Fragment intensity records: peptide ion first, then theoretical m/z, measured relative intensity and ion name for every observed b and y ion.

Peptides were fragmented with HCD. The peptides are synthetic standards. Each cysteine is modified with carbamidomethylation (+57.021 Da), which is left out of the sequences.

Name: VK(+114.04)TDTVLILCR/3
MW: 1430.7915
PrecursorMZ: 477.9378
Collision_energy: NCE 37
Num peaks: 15
175.119 290 y(1)
224.620 20 y(3)²⁺
281.163 20 y(4)²⁺
330.172 10 b(5)²⁺
335.150 270 y(2)
342.214 120 b(2)
443.261 50 b(3)
448.234 999 y(3)
558.288 80 b(4)
561.318 989 y(4)
659.336 250 b(5)
674.402 759 y(5)
758.404 170 b(6)
773.470 30 y(6)
871.488 40 b(7)

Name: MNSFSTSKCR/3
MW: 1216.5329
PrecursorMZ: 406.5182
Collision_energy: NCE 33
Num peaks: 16
175.119 260 y(1)
246.091 50 b(2)
275.642 70 y(4)²⁺
326.166 120 y(5)²⁺
333.123 20 b(3)
335.150 190 y(2)
369.682 280 y(6)²⁺
443.216 150 y(7)²⁺
463.245 200 y(3)
486.732 220 y(8)²⁺
543.753 70 y(9)²⁺
550.277 440 y(4)
651.324 440 y(5)
738.356 999 y(6)
885.425 160 y(7)
972.457 20 y(8)

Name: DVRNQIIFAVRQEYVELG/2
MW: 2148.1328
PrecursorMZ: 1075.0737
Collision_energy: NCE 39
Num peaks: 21
189.123 70 y(2)
215.103 110 b(2)
371.204 130 b(3)
485.247 110 b(4)
529.293 70 b(9)²⁺
613.305 120 b(5)
656.878 100 b(11)²⁺
726.389 150 b(6)
785.428 90 b(13)²⁺
839.473 230 b(7)
866.960 60 b(14)²⁺
968.026 60 y(16)²⁺
981.016 100 b(16)²⁺
986.542 120 b(8)
993.500 90 y(8)
1017.560 999 y(17)²⁺
1057.579 170 b(9)
1156.647 100 b(10)
1163.605 100 y(10)
1310.674 130 y(11)
1423.758 110 y(12)

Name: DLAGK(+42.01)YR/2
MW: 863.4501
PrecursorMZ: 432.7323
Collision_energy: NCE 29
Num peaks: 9
175.119 50 y(1)
229.118 250 b(2)
283.158 20 y(4)²⁺
300.155 20 b(3)
318.677 30 y(5)²⁺
338.182 60 y(2)
508.288 40 y(3)
565.309 509 y(4)
636.346 999 y(5)

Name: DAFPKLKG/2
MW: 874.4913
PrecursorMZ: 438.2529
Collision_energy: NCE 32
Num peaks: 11
187.071 330 b(2)
204.134 180 y(2)
271.687 210 y(5)²⁺
317.218 220 y(3)
334.140 30 b(3)
345.221 240 y(6)²⁺
380.739 20 y(7)²⁺
445.313 150 y(4)
542.366 999 y(5)
672.372 20 b(6)
689.434 180 y(6)

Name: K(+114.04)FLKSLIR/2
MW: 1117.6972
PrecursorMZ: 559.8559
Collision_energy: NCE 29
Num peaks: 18
175.119 380 y(1)
288.203 70 y(2)
359.716 10 b(5)²⁺
365.253 10 y(6)²⁺
390.214 210 b(2)
401.287 80 y(3)
416.258 10 b(6)²⁺
438.787 80 y(7)²⁺
472.800 10 b(7)²⁺
488.319 460 y(4)
503.298 340 b(3)
616.414 619 y(5)
631.393 50 b(4)
718.425 50 b(5)
729.498 999 y(6)
831.509 70 b(6)
876.567 380 y(7)
944.593 160 b(7)

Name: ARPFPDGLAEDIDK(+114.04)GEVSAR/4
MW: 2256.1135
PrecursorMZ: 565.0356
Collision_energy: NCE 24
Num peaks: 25
175.119 40 y(1)
216.632 40 y(4)²⁺
333.188 220 y(3)
342.677 90 b(6)²⁺
371.188 140 b(7)²⁺
427.730 190 b(8)²⁺
430.733 90 y(7)²⁺
432.257 200 y(4)
463.248 110 b(9)²⁺
468.564 80 y(12)³⁺
472.267 230 b(4)
488.246 90 y(8)²⁺
544.788 100 y(9)²⁺
561.299 50 y(5)
595.959 70 y(16)³⁺
602.302 380 y(10)²⁺
618.321 310 y(6)
666.823 340 y(11)²⁺
684.346 180 b(6)
702.342 999 y(12)²⁺
741.368 569 b(7)
787.394 120 y(14)²⁺
844.908 110 y(15)²⁺
854.452 240 b(8)
975.485 130 y(8)

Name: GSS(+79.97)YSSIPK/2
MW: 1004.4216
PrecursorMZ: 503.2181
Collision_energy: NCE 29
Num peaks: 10
145.061 110 b(2)
147.113 140 y(1)
244.166 999 y(2)
312.059 60 b(3)
357.250 50 y(3)
444.282 80 y(4)
474.707 10 y(8)²⁺
531.314 360 y(5)
694.377 180 y(6)
861.375 90 y(7)

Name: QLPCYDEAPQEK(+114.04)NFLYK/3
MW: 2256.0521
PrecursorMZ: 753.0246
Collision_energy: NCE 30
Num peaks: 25
147.113 200 y(1)
242.150 380 b(2)
310.176 420 y(2)
339.203 30 b(3)
423.260 140 y(3)
463.758 20 y(6)²⁺
528.280 20 y(7)²⁺
570.329 100 y(4)
640.835 999 y(9)²⁺
662.297 20 b(5)
676.354 80 y(10)²⁺
684.372 220 y(5)
879.920 70 y(13)²⁺
906.366 30 b(7)
926.509 190 y(6)
959.936 70 y(14)²⁺
977.403 30 b(8)
1008.462 539 y(15)²⁺
1055.552 220 y(7)
1183.611 80 y(8)
1280.663 579 y(9)
1351.700 130 y(10)
1480.743 40 y(11)
1595.770 30 y(12)
1758.833 40 y(13)

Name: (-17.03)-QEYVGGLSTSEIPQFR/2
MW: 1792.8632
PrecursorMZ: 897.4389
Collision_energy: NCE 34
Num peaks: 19
175.119 130 y(1)
241.082 20 b(2)
322.187 100 y(2)
404.145 210 b(3)
450.246 30 y(3)
503.214 210 b(4)
547.299 999 y(4)
560.235 200 b(5)
617.257 330 b(6)
660.383 190 y(5)
730.341 60 b(7)
789.425 80 y(6)
817.373 30 b(8)
876.457 170 y(7)
977.505 160 y(8)
1064.537 430 y(9)
1177.621 60 y(10)
1234.643 110 y(11)
1291.664 250 y(12)